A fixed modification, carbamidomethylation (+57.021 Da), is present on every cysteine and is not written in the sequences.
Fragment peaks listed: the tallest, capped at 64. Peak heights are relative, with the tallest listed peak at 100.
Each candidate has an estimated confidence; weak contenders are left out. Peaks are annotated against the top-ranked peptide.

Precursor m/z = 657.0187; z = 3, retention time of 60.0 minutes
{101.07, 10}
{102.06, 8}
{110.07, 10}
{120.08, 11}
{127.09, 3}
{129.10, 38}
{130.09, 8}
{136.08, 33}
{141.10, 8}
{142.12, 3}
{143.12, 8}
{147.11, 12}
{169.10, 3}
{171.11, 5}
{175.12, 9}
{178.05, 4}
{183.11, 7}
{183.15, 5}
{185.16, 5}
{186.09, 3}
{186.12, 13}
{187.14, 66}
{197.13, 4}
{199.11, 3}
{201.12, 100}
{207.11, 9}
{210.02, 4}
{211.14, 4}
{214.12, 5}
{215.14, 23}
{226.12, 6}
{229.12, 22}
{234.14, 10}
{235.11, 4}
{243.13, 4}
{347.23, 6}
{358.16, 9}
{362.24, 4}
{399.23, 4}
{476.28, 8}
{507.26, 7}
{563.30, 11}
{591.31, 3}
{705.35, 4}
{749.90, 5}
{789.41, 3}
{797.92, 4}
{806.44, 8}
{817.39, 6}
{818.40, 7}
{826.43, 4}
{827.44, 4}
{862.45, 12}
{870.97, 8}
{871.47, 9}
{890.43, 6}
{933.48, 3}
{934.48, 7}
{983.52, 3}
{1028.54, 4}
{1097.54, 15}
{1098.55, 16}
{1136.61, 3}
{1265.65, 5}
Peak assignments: {"147.11": "y1", "234.14": "y2", "362.24": "y3", "476.28": "y4", "591.31": "y5", "705.35": "y6", "890.43": "y8", "749.90": "y13²⁺", "806.44": "y14²⁺", "870.97": "y15²⁺", "229.12": "b2", "358.16": "b3", "129.10": "y1-H2O", "130.09": "y1-NH3", "797.92": "y14-NH3²⁺", "862.45": "y15-NH3²⁺", "201.12": "a2", "399.23": "IER internal", "101.07": "Imm-Q", "102.06": "Imm-E", "871.47": "y15²⁺ iso1"}
Best candidate: DLEIERPILGQNDNKSK
Confidence: firm
Mods: none
Calculated monoisotopic mass: 1968.0276 Da
Error: +3.4 ppm
Explained intensity: 44%
Backbone bonds with an ion: 10 of 16
Species: Homo sapiens

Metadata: Sample: Homo sapiens. The sample: material: peripheral blood mononuclear cells; treatment: inflammatory stimulation; extract: cytoplasmic protein fraction; method: Q Exactive, shotgun LC-MS/MS. The proteins were cleaved with trypsin. The data were collected using HCD fragmentation.